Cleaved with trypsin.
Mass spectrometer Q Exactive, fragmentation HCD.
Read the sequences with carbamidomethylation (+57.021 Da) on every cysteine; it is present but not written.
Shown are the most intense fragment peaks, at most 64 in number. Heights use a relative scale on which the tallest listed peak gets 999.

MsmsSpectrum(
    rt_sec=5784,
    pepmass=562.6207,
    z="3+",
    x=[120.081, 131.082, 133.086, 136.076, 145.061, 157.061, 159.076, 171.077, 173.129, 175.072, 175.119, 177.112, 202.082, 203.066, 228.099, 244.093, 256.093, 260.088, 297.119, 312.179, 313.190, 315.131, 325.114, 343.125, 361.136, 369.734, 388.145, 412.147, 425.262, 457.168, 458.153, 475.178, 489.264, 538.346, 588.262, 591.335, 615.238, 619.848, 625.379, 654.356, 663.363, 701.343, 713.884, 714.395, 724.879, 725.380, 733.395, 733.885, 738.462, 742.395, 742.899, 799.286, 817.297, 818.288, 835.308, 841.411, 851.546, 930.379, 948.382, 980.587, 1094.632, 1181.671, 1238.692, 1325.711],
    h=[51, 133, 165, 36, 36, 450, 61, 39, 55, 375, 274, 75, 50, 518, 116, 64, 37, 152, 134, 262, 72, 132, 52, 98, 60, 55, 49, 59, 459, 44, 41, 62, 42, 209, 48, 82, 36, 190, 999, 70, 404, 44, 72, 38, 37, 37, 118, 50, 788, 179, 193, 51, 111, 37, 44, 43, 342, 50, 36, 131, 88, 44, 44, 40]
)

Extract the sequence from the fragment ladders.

The 3+ precursor ion, m/z 562.6207, has neutral mass 1684.840 Da.

The y series goes from the C-terminus, and its starting value is water plus a proton (19.018):
y1 175.119: +156.101 = R
y2 312.179: +137.060 = H
y3 425.262: +113.083 = L/I
y4 538.346: +113.084 = L/I
y5 625.379: +87.033 = S
y6 738.462: +113.083 = L/I
y7 851.546: +113.084 = L/I
y8 980.587: +129.041 = E
y9 1094.632: +114.045 = N
y10 1181.671: +87.039 = S
y11 1238.692: +57.021 = G
y12 1325.711: +87.019 = S
From the final y ion to the full peptide (MH+): 360.14 = a gap, not read here

b ions: N-terminus first, starting mass one proton (1.007):
b2 203.066: +202.059 = perhaps A + M, or D + S (order unknown)
b3 260.088: +57.022 = G
b4 361.136: +101.048 = T
b 835.308: +474.172 = a gap, not read here
b 948.382: +113.074 = L/I

Putting the steps together: [gap 202.059]GTSGSNELLSLLHR. This is not a full sequence. Any L could be I.

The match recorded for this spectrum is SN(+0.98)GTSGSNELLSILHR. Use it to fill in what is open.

- SN(+0.98): calculated 202.059, observed 202.059
The whole peptide comes to 1684.838 Da, against 1684.840 measured.

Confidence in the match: 95%
Assigned peaks: 131.08 (int(GT-CO)); 145.06 (int(SG)); 159.08 (int(GT)); 175.07 (a2); 175.12 (y1); 202.08 (int(SN)); 203.07 (b2); 244.09 (int(NE)); 260.09 (b3); 312.18 (y2); 313.19 (y5++); 343.13 (b4-H2O); 361.14 (b4); 369.73 (y6++); 388.15 (int(GSNE)); 425.26 (y3); 538.35 (y4); 591.34 (y10++); 619.85 (y11++); 625.38 (y5); 654.36 (y12-H2O++); 663.36 (y12++); 713.88 (y13++); 733.40 (y14-H2O++); 733.89 (y14-NH3++); 738.46 (y6); 742.40 (y14++); 742.90 (y14++ isotope); 817.30 (b9-H2O); 818.29 (b9-NH3); 835.31 (b9); 851.55 (y7); 930.38 (b10-H2O); 948.38 (b10); 980.59 (y8); 1094.63 (y9); 1181.67 (y10); 1238.69 (y11); 1325.71 (y12)